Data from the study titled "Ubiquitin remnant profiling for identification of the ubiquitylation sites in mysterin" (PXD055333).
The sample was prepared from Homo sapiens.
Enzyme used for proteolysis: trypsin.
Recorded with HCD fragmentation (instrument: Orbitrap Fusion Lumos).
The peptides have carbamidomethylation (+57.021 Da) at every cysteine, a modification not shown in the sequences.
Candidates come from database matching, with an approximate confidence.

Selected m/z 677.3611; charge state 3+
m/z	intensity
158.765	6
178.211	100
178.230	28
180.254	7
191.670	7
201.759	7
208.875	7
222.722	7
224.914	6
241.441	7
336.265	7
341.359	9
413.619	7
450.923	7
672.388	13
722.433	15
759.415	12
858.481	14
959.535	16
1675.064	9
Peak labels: 672.388 -> y(6); 759.415 -> y(7); 858.481 -> y(8); 959.535 -> y(9)
Proposed peptides: {"VCYIAGFFLTVSPESVLK": "60%", "other": "40%"}